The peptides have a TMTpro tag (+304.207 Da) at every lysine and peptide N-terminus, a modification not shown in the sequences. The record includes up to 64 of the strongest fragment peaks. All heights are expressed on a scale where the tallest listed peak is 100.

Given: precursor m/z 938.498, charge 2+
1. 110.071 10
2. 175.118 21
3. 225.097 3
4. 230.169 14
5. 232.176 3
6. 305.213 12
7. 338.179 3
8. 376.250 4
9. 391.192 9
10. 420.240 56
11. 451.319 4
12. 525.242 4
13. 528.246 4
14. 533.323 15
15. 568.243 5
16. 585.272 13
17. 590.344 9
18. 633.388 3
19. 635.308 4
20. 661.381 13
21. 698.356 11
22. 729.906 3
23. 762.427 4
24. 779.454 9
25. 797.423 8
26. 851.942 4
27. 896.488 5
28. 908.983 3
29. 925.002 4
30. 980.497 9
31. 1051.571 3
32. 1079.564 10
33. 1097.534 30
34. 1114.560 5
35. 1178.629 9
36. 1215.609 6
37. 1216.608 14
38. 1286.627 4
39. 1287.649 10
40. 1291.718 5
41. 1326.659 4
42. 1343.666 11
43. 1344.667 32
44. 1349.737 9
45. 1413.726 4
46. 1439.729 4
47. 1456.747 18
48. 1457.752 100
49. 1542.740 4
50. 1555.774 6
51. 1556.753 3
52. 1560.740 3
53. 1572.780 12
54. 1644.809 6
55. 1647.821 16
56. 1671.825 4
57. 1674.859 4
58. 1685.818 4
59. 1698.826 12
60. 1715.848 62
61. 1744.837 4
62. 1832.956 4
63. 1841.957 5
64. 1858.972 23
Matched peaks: 110.071 [imm H], 175.118 [y1+], 225.097 [HS internal], 305.213 [intact tag], 391.192 [y3+], 420.240 [b1+], 528.246 [y4+], 533.323 [b2+], 568.243 [y5-NH3+], 585.272 [y5+], 590.344 [b3+], 633.388 [a4+], 635.308 [y11-NH3++], 661.381 [b4+], 698.356 [y6+], 762.427 [b5+], 797.423 [y7+], 896.488 [y8+], 980.497 [b6+], 1051.571 [a7+], 1079.564 [b7+], 1097.534 [y9-NH3+], 1114.560 [y9+], 1178.629 [b8+], 1215.609 [y10+], 1291.718 [b9+], 1343.666 [y12+], 1439.729 [y13-NH3+], 1456.747 [y13+]
Shortlist:
  DLGATW[+31.9898]VVLGHSER	good, 90%
PTMs: dioxidation on W6 | Chemical formula: C76[13C]7H131N21[15N]2O26 | Theoretical neutral mass: 1874.9811 Da | Share of listed intensity explained: 44% | Bond coverage: 12 of 13 | Organism: Mus musculus

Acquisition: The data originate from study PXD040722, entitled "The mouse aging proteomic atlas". The origin of the sample is Mus musculus. Experimental condition: strain: C57BL/6J; genotype: wild type; mixed in run: ages 6, 15, 24 and 30 months. Protein digestion was performed with trypsin. Instrument = Orbitrap Fusion Lumos.